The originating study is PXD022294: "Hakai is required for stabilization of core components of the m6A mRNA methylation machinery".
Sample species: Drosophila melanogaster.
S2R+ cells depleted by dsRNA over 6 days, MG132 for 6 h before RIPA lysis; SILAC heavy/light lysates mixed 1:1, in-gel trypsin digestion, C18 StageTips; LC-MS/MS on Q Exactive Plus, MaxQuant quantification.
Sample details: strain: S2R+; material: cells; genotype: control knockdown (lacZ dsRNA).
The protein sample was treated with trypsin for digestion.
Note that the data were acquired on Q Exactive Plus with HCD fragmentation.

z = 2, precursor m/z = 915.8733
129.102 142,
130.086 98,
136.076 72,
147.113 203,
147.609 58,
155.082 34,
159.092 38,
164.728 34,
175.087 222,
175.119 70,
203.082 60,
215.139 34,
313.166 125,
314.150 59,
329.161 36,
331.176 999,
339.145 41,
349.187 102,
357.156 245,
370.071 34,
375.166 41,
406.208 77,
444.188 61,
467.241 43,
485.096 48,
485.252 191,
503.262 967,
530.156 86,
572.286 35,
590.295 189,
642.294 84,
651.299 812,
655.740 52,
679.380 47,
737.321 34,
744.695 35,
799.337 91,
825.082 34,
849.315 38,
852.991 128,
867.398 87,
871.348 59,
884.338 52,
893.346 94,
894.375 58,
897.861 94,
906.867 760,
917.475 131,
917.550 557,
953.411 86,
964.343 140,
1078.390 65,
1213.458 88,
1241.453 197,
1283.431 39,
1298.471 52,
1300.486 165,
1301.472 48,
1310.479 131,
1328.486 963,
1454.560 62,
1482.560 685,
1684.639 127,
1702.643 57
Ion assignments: 147.11 [y1 +K]; 349.19 [y2 +W[Oxidation]]; 406.21 [y3 +G]; 503.26 [y4 +P]; 590.30 [y5 +S]; 867.40 [y7 +NY]; 651.30 [y10(2+) +YRD]; 737.32 [y12(2+) +GD]; 530.16 [b4]; 849.32 [b6 +YR]; 964.34 [b7 +D]; 1078.39 [b8 +N]; 1241.45 [b9 +Y]; 1328.49 [b10 +S]; 1482.56 [b12 +PG]; 1684.64 [b13 +W[Oxidation]]; 129.10 [y1-H2O]; 130.09 [y1-NH3]; 331.18 [y2-H2O]; 485.25 [y4-H2O]; 572.29 [y5-H2O]; 642.29 [y10-H2O(2+)]; 1310.48 [b10-H2O]; 655.74 [b10-H2O(2+)]; 1213.46 [a9]; 1300.49 [a10]; 1454.56 [a12]; 906.87 [prec-H2O(2+)]; 155.08 [internal-PG]; 357.16 [internal-PGW[Oxidation]]; 444.19 [internal-SPGW[Oxidation]]; 136.08 [imm Y]; 159.09 [imm W]
Top candidate: C[Nethylmaleimide]EGDYRDNYSPGW[Oxidation]K
Reliability: 0.90
Close rivals: nothing close
Calculated mass: 1829.7315 Da
Intensity explained: 76%
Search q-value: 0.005
Measured neutral mass: 1829.732 Da
Stretches of unproven order: C1-E2, G3-D4, Y5-R6